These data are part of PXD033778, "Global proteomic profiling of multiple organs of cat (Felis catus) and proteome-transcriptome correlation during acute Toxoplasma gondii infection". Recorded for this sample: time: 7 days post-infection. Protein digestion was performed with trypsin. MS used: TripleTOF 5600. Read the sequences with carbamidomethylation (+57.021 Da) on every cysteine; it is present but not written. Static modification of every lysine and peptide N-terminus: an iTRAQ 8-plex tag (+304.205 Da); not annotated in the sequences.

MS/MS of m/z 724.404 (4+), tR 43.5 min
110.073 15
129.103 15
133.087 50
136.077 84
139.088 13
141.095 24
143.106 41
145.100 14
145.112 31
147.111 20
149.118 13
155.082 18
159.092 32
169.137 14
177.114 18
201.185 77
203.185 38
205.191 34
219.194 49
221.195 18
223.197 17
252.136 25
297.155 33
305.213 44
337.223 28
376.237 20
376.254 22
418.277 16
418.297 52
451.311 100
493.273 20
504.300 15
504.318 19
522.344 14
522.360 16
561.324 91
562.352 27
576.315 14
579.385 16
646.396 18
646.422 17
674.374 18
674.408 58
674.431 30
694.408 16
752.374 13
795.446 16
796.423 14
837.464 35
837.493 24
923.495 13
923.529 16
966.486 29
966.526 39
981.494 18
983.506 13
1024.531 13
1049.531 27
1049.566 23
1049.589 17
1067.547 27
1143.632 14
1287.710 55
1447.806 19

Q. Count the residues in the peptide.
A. Peptide length = 21 residues.

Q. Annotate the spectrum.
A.
mz,ion
451.311,y(1) +K
579.385,y(2) +Q
694.408,y(3) +D
795.446,y(4) +T
923.495,y(5) +Q
1287.710,y(9)
376.254,b(1) +A
504.300,b(2) +Q
561.324,b(3) +G
674.408,b(4) +L
837.464,b(5) +Y
966.526,b(6) +E
1067.547,b(7) +T
562.352,y(2)-NH3
1049.566,b(7)-H2O
493.273,internal PPGIQ
136.077,imm Y
305.213,cleaved tag

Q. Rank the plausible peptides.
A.
  AQGLYETINVTIPPGIQTDQK - firm